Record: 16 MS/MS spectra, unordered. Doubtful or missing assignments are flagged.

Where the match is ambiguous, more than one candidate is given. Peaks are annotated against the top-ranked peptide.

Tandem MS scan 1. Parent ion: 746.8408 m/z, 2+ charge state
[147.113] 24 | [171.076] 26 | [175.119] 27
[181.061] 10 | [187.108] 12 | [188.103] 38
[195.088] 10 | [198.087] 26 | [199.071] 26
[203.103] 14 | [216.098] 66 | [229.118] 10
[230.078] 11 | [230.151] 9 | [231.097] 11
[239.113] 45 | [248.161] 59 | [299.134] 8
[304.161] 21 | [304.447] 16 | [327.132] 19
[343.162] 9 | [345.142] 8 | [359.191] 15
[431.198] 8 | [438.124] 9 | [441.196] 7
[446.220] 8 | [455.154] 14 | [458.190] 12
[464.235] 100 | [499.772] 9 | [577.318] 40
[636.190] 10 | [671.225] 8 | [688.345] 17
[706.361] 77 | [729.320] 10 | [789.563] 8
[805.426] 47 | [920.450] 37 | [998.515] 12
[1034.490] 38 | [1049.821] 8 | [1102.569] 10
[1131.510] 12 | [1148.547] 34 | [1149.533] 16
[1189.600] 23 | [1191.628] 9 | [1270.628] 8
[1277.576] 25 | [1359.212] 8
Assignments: 147.113 -> y1+, 248.161 -> y2+, 464.235 -> y4+, 577.318 -> y5+, 706.361 -> y6+, 805.426 -> y7+, 920.450 -> y8+, 1034.490 -> y9+, 1148.547 -> y10+, 1277.576 -> y11+, 216.098 -> b2+, 345.142 -> b3+, 230.151 -> y2-H2O+, 359.191 -> y3-H2O+, 446.220 -> y4-H2O+, 688.345 -> y6-H2O+, 1131.510 -> y10-NH3+, 198.087 -> b2-H2O+, 199.071 -> b2-NH3+, 327.132 -> b3-H2O+, 671.225 -> b6-NH3+, 188.103 -> a2+, 203.103 -> internal TE-CO, 229.118 -> internal VE, 230.078 -> internal ND, 231.097 -> internal TE, 458.190 -> internal NDVE
Hits:
* NTENNDVEISETK (0.99)
Precursor error: -1.2 ppm
Bond coverage: 10 of 12
Measured neutral mass: 1491.667 Da

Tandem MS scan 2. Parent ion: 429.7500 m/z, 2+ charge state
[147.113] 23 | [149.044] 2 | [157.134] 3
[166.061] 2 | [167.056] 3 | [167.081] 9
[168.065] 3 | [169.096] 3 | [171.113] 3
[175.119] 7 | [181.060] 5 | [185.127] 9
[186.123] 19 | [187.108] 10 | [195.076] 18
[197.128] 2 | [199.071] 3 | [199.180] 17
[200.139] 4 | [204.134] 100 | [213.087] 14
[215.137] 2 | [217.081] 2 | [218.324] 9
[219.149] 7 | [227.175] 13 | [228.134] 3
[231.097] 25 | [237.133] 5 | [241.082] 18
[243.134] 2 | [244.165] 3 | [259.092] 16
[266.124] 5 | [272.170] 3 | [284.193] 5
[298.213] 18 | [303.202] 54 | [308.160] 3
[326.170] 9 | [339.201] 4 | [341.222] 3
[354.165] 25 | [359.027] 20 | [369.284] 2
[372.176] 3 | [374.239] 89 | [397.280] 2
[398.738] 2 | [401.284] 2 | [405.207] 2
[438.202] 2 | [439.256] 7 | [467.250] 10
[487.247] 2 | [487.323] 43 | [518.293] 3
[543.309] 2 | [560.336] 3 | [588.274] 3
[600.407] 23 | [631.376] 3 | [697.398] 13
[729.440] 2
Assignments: 147.113 -> y1+, 204.134 -> y2+, 303.202 -> y3+, 374.239 -> y4+, 487.323 -> y5+, 244.165 -> y5++, 600.407 -> y6+, 259.092 -> b2+, 372.176 -> b3+, 186.123 -> y2-H2O+, 187.108 -> y2-NH3+, 241.082 -> b2-H2O+, 354.165 -> b3-H2O+, 467.250 -> b4-H2O+, 231.097 -> a2+, 157.134 -> internal LA-CO, 171.113 -> internal AV, 185.127 -> internal LA, 199.180 -> internal LL-CO, 215.137 -> internal EL-CO, 227.175 -> internal LL, 228.134 -> internal AVG, 243.134 -> internal EL, 298.213 -> internal LLA, 397.280 -> internal LLAV
Hits:
* EELLAVGK (0.99)
Precursor error: -0.4 ppm
Bond coverage: 6 of 7
Measured neutral mass: 857.485 Da

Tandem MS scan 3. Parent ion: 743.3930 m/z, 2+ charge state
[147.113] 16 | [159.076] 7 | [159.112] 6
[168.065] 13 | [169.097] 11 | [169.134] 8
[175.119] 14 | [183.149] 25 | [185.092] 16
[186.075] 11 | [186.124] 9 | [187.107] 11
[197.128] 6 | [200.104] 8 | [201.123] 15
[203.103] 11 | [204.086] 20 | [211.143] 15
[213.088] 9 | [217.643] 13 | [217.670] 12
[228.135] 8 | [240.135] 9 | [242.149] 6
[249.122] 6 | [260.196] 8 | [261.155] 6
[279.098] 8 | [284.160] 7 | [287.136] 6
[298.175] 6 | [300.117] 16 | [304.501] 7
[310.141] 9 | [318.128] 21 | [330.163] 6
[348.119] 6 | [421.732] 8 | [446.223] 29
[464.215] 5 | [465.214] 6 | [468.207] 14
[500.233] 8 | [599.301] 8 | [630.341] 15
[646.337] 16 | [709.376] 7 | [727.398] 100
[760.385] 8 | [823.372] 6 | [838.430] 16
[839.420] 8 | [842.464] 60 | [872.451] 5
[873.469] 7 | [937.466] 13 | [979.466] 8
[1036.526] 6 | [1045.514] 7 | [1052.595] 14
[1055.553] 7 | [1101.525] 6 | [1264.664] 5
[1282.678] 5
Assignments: 147.113 -> y1+, 260.196 -> y2+, 630.341 -> y6+, 727.398 -> y7+, 203.103 -> b2+, 318.128 -> b3+, 185.092 -> b2-H2O+, 300.117 -> b3-H2O+, 500.233 -> b5-H2O+, 838.430 -> b8-H2O+, 839.420 -> b8-NH3+, 330.163 -> internal TDL, 468.207 -> internal PPSAD
Hits:
* TTDLSIQPPSADLK (0.99)
Precursor error: -0.5 ppm
Bond coverage: 6 of 13
Measured neutral mass: 1484.771 Da

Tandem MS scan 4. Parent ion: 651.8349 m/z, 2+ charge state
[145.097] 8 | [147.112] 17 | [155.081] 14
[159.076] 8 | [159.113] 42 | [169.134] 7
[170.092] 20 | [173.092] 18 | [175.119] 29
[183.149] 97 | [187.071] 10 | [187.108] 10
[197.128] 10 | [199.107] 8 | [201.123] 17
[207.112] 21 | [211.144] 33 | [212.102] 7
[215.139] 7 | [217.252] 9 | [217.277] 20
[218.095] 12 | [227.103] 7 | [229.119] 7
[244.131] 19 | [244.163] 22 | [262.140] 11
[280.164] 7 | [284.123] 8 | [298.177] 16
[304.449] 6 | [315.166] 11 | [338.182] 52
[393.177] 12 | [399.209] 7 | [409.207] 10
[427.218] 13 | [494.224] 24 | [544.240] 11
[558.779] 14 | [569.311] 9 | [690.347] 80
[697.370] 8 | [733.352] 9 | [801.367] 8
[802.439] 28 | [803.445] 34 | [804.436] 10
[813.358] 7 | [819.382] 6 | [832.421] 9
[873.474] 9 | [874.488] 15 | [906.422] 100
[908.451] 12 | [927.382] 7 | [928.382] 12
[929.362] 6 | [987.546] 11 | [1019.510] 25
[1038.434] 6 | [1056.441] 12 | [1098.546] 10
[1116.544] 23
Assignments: 147.112 -> y1+, 262.140 -> y2+, 393.177 -> y3+, 494.224 -> y4+, 690.347 -> y6+, 819.382 -> y7+, 906.422 -> y8+, 1019.510 -> y9+, 1116.544 -> y10+, 558.779 -> y10++, 187.108 -> b2+, 244.131 -> y2-H2O+, 801.367 -> y7-H2O+, 1098.546 -> y10-H2O+, 159.113 -> a2+, 280.164 -> internal PLS-H2O, 298.177 -> internal PLS, 427.218 -> internal PLSE, 544.240 -> internal PVTMD
Hits:
* SVPLSEPVTMDK (0.99)
Precursor error: +1.2 ppm
Bond coverage: 9 of 11
Measured neutral mass: 1301.655 Da

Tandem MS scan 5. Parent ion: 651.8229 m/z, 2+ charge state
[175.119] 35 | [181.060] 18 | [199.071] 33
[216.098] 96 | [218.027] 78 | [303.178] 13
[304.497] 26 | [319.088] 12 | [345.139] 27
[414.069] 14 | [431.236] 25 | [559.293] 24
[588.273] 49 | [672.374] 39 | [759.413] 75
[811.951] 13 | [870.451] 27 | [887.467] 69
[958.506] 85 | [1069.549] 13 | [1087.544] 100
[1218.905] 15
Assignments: 175.119 -> y1+, 303.178 -> y2+, 431.236 -> y3+, 559.293 -> y4+, 672.374 -> y5+, 759.413 -> y6+, 887.467 -> y7+, 958.506 -> y8+, 1087.544 -> y9+, 216.098 -> b2+, 345.139 -> b3+, 870.451 -> y7-NH3+, 1069.549 -> y9-H2O+, 199.071 -> b2-NH3+
Hits:
* SQEAQSLQQQR (0.99)
Precursor error: -0.9 ppm
Bond coverage: 9 of 10
Measured neutral mass: 1301.631 Da

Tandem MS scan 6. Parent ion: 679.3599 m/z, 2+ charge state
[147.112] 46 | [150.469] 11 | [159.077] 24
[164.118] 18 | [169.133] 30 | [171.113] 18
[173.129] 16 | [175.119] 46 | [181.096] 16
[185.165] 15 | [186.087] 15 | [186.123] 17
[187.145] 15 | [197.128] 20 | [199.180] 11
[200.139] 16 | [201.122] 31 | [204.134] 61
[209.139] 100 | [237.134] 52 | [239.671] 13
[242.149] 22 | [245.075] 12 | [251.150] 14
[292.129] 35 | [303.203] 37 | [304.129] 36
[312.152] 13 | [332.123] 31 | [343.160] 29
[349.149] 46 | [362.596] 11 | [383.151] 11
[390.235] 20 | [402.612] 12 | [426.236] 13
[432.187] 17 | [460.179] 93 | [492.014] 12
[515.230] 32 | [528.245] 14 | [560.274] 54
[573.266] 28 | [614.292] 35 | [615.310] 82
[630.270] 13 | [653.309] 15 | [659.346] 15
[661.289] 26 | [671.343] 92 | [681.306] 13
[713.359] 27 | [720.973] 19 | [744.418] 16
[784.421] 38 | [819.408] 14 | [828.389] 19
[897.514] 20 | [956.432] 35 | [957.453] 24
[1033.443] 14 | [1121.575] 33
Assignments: 147.112 -> y1+, 204.134 -> y2+, 303.203 -> y3+, 744.418 -> y7+, 1121.575 -> y10+, 237.134 -> b2+, 515.230 -> b4+, 614.292 -> b5+, 713.359 -> b6+, 828.389 -> b7+, 186.123 -> y2-H2O+, 209.139 -> a2+, 343.160 -> internal VDQ
Hits:
* HVDYVVDQVVGK (0.99)
Precursor error: +1.1 ppm
Bond coverage: 8 of 11
Measured neutral mass: 1356.705 Da

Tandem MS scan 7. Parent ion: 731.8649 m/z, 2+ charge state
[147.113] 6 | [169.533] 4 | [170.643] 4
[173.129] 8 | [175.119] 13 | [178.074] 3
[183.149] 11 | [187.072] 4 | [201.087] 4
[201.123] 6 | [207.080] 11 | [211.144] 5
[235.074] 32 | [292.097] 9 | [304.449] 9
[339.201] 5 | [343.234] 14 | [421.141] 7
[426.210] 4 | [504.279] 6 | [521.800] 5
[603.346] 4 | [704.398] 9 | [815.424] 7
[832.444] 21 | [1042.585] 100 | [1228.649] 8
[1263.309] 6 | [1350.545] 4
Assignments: 175.119 -> y1+, 504.279 -> y4+, 603.346 -> y5+, 704.398 -> y6+, 832.444 -> y7+, 1042.585 -> y9+, 521.800 -> y9++, 1228.649 -> y11+, 235.074 -> b2+, 292.097 -> b3+, 421.141 -> b4+, 815.424 -> y7-NH3+, 207.080 -> a2+, 173.129 -> internal TV-CO, 183.149 -> internal PI-CO, 187.072 -> internal GE, 201.123 -> internal TV, 211.144 -> internal PI, 339.201 -> internal PIQ
Hits:
* M(+15.99)SGEPIQTVESIR (0.99)
Precursor error: +1.3 ppm
Bond coverage: 8 of 12
Measured neutral mass: 1461.715 Da

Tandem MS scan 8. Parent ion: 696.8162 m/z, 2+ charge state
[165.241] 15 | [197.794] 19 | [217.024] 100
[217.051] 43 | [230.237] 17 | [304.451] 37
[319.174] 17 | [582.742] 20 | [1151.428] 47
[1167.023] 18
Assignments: 319.174 -> y3+, 1151.428 -> y10+
Hits:
* LKDEETNEDSGR (0.60)
Measured neutral mass: 1391.618 Da

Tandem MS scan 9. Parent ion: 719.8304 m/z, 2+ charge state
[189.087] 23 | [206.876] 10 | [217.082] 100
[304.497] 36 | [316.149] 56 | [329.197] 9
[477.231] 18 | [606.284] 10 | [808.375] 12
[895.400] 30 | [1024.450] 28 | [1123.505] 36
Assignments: 477.231 -> y4+, 606.284 -> y5+, 808.375 -> y7+, 895.400 -> y8+, 1024.450 -> y9+, 1123.505 -> y10+, 217.082 -> b2+, 316.149 -> b3+, 189.087 -> a2+
Hits:
* SEVVESTTESQDK (0.99)
Precursor error: -0.6 ppm
Bond coverage: 7 of 12
Measured neutral mass: 1437.646 Da

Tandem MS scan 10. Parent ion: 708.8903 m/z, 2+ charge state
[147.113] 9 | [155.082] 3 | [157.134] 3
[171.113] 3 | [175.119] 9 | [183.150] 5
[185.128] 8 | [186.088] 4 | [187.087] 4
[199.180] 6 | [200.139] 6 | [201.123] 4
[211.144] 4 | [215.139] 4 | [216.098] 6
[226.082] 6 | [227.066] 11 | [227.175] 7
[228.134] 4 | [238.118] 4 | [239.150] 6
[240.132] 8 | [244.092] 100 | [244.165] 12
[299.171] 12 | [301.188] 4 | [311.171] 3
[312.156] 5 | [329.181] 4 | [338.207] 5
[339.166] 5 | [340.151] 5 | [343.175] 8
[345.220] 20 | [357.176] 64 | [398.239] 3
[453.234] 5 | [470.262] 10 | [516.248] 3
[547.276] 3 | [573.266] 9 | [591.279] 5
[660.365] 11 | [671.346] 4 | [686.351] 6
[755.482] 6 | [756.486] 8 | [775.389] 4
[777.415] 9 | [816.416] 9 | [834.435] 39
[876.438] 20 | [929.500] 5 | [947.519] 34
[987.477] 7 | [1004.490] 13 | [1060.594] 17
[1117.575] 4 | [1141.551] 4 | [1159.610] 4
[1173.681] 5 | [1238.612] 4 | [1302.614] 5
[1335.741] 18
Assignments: 147.113 -> y1+, 244.165 -> y2+, 777.415 -> y7+, 834.435 -> y8+, 947.519 -> y9+, 1060.594 -> y10+, 1173.681 -> y11+, 244.092 -> b2+, 357.176 -> b3+, 470.262 -> b4+, 398.239 -> y4-H2O+, 929.500 -> y9-H2O+, 226.082 -> b2-H2O+, 227.066 -> b2-NH3+, 339.166 -> b3-H2O+, 340.151 -> b3-NH3+, 453.234 -> b4-NH3+, 216.098 -> a2+, 329.181 -> a3+, 155.082 -> internal GP, 171.113 -> internal LG, 199.180 -> internal LL-CO, 227.175 -> internal LL
Hits:
* DQLLLGPTYATPK (0.99)
Precursor error: +0.0 ppm
Bond coverage: 7 of 12
Measured neutral mass: 1415.766 Da

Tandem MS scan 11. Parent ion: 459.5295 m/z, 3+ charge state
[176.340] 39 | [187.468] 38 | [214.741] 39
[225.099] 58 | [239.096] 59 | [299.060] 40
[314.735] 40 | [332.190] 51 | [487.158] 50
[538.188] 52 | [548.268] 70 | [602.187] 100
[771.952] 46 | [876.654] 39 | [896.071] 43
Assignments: 332.190 -> y3+, 548.268 -> y5+, 225.099 -> b2+, 487.158 -> b4+, 602.187 -> b5+, 538.188 -> b5-CH4SO+
Hits:
* SHM(+15.99)DDLNSENAK (0.90)
Precursor error: -0.5 ppm
Bond coverage: 5 of 11
Measured neutral mass: 1375.567 Da

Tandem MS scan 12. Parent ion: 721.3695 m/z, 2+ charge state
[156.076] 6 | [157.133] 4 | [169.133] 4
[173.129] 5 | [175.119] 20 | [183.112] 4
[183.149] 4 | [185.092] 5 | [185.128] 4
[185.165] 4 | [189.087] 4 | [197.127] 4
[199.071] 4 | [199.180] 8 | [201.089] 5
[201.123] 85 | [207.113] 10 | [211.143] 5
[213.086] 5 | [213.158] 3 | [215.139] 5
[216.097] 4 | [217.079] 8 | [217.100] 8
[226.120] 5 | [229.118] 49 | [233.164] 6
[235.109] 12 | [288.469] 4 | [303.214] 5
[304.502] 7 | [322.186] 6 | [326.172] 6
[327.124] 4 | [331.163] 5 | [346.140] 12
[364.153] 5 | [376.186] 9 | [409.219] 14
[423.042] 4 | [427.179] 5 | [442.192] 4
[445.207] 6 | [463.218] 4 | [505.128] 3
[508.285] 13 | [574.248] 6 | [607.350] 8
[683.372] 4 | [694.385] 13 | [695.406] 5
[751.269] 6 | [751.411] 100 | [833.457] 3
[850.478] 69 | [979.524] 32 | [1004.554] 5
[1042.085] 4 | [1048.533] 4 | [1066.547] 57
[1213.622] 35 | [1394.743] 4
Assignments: 175.119 -> y1+, 322.186 -> y2+, 409.219 -> y3+, 508.285 -> y4+, 607.350 -> y5+, 694.385 -> y6+, 751.411 -> y7+, 850.478 -> y8+, 979.524 -> y9+, 1066.547 -> y10+, 1213.622 -> y11+, 229.118 -> b2+, 376.186 -> b3+, 463.218 -> b4+, 833.457 -> y8-NH3+, 1048.533 -> y10-H2O+, 445.207 -> b4-H2O+, 574.248 -> b5-H2O+, 201.123 -> a2+, 207.113 -> internal FS-CO, 235.109 -> internal FS, 346.140 -> internal FSE-H2O, 364.153 -> internal FSE
Hits:
* DIFSEVGSVVSFR (0.99)
Precursor error: -0.3 ppm
Bond coverage: 11 of 12
Measured neutral mass: 1440.724 Da

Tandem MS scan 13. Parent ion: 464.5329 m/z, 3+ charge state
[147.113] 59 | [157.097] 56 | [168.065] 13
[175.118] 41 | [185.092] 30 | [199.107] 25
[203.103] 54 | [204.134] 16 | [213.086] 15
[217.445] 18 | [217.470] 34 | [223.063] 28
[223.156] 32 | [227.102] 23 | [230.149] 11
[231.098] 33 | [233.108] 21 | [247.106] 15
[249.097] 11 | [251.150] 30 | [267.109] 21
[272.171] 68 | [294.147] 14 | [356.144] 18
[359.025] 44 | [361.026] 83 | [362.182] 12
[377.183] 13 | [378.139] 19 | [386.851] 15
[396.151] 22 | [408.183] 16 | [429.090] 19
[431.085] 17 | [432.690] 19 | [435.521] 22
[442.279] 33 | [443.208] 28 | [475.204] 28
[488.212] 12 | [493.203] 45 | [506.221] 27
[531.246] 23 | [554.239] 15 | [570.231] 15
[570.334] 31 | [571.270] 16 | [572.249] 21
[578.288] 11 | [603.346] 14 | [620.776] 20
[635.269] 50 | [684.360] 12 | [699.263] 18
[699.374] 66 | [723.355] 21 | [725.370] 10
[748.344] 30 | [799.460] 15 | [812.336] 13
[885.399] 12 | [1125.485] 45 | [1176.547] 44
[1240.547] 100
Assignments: 147.113 -> y1+, 294.147 -> y2+, 570.231 -> y4+, 699.263 -> y5+, 475.204 -> y7++, 435.521 -> y10+++, 185.092 -> b2+, 230.149 -> y2-CH4SO+, 377.183 -> y3-CH4SO+, 635.269 -> y5-CH4SO+, 443.208 -> y7-CH4SO++, 1240.547 -> y10-CH4SO+, 157.097 -> a2+
Hits:
* SPEEHLEEM(+15.99)M(+15.99)K (0.90)
Precursor error: +1.7 ppm
Bond coverage: 7 of 10
Measured neutral mass: 1390.577 Da

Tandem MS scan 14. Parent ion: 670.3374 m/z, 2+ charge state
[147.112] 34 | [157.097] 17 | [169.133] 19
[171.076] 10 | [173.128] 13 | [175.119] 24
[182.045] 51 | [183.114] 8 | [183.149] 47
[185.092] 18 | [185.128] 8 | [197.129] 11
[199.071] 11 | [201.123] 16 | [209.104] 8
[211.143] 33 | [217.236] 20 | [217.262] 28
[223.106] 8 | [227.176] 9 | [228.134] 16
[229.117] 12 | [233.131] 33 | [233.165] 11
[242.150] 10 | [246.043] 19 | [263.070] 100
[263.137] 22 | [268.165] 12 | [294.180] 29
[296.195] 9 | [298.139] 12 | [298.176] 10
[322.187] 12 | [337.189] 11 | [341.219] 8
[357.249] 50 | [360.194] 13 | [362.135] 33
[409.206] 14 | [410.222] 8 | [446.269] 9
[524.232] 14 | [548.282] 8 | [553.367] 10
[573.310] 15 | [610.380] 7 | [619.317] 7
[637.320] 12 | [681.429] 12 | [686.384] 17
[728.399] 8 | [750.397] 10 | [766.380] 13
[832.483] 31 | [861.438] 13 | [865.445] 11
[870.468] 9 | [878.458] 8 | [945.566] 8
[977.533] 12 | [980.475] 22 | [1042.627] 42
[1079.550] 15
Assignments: 175.119 -> y1+, 322.187 -> y2+, 548.282 -> y4+, 619.317 -> y5+, 766.380 -> y6+, 865.445 -> y7+, 980.475 -> y8+, 1079.550 -> y9+, 360.194 -> b3+, 197.129 -> b2-CH4SO+, 296.195 -> b3-CH4SO+, 728.399 -> b7-CH4SO+, 233.131 -> a2+
Hits:
* M(+15.99)LVDVFAPEFR (0.90)
Precursor error: -3.0 ppm
Bond coverage: 8 of 10
Measured neutral mass: 1338.660 Da
Probable second peptide in the scan: DM(+15.99)VVQLIDDFK/2 at m/z 669.83, with 147.112 -> y1+, 263.070 -> b2+, 294.180 -> y2+, 362.135 -> b3+, 409.206 -> y3+, 524.232 -> y4+, 637.320 -> y5+, 750.397 -> y6+, 878.458 -> y7+, 977.533 -> y8+

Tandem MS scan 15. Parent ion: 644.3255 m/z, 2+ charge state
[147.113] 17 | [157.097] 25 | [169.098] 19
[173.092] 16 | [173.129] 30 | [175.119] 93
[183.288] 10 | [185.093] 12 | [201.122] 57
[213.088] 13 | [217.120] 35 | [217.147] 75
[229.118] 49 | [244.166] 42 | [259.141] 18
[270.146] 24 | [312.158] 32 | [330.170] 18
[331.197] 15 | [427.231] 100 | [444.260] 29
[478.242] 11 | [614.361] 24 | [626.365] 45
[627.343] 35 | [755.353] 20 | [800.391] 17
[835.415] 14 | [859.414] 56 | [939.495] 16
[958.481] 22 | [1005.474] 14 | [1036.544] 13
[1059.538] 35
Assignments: 147.113 -> y1+, 244.166 -> y2+, 331.197 -> y3+, 859.414 -> y8+, 958.481 -> y9+, 1059.538 -> y10+, 229.118 -> b2+, 330.170 -> b3+, 755.353 -> y7-NH3+, 312.158 -> b3-H2O+, 201.122 -> a2+
Hits:
* VETVSQPSESPK (0.99)
Precursor error: +0.8 ppm
Bond coverage: 6 of 11
Measured neutral mass: 1286.636 Da

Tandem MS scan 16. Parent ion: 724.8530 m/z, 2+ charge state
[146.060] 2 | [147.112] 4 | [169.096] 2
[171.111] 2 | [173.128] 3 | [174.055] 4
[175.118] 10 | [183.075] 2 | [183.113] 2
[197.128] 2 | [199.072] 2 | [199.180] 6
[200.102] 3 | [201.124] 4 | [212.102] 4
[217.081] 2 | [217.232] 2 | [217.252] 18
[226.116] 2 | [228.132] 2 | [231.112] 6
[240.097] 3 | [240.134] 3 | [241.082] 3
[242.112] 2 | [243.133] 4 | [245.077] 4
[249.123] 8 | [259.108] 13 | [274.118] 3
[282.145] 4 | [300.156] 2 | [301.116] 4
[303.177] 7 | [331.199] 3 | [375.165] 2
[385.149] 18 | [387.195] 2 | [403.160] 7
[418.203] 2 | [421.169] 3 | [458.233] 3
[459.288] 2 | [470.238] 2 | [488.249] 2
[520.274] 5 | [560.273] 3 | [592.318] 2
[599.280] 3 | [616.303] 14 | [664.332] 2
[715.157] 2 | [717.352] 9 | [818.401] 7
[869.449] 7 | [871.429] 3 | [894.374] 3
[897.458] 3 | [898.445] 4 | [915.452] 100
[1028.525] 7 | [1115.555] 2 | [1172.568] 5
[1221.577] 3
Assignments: 175.118 -> y1+, 303.177 -> y2+, 616.303 -> y5+, 717.352 -> y6+, 818.401 -> y7+, 915.452 -> y8+, 458.233 -> y8++, 1028.525 -> y9+, 1115.555 -> y10+, 1172.568 -> y11+, 421.169 -> b4+, 599.280 -> y5-NH3+, 897.458 -> y8-H2O+, 259.108 -> b2-H2O+, 403.160 -> b4-H2O+, 249.123 -> a2+, 173.128 -> internal SL-CO, 183.113 -> internal SL-H2O, 199.072 -> internal SE-H2O, 201.124 -> internal SL, 217.081 -> internal SE, 282.145 -> internal PTT-H2O, 300.156 -> internal PTT
Hits:
* EFGSLPTTPSEQR (0.99)
Precursor error: -2.0 ppm
Bond coverage: 9 of 12
Measured neutral mass: 1447.691 Da

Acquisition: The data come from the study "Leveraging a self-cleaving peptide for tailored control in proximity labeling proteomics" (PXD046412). Taxon: Homo sapiens. Cleavage enzyme: trypsin. Mass spectrometer: Q Exactive HF. Fragments with a clear isotope pattern were recalculated as singly charged ions.